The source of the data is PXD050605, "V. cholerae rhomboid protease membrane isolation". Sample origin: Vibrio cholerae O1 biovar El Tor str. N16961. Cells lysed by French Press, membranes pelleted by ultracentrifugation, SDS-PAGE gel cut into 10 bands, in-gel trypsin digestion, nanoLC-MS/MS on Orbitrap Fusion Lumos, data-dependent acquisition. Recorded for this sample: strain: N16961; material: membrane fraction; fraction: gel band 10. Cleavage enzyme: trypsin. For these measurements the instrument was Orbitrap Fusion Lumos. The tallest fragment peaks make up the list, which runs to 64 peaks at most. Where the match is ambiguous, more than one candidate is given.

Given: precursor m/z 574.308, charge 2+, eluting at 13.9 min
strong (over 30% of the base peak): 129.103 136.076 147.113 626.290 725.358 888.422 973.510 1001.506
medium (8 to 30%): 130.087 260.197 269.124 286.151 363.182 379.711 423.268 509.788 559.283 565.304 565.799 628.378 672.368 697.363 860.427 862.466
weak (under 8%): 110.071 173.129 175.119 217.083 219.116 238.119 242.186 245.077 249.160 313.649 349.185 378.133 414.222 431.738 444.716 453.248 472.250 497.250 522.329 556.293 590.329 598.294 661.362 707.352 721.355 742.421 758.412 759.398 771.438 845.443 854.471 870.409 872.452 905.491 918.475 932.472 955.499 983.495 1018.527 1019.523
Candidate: ERPNEVYLK (0.99)
PTMs: none | Formula: C51H82N14O16 | Calculated monoisotopic mass: 1146.6033 Da | Intensity explained: 78% | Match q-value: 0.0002 | Protein: Long-chain-fatty-acid--CoA ligase, putative (VC_2341, Q9KPM6) | Protein positions: 29-37 | Observed mass: 1146.601 Da | Stretches of unproven order: P3-N4
Interpreted peaks:
147.113 → y1
260.197 → y2
522.329 → y4
862.466 → y7
431.738 → y7++
509.788 → y8++
286.151 → b2
497.250 → b4
626.290 → b5
313.649 → b5++
725.358 → b6
363.182 → b6++
888.422 → b7
444.716 → b7++
1001.506 → b8
129.103 → y1-H2O
130.087 → y1-NH3
242.186 → y2-H2O
845.443 → y7-NH3
269.124 → b2-NH3
707.352 → b6-H2O
870.409 → b7-H2O
983.495 → b8-H2O
598.294 → a5
697.363 → a6
860.427 → a7
973.510 → a8
565.304 → parent-H2O++
565.799 → parent-NH3++
136.076 → immonium Y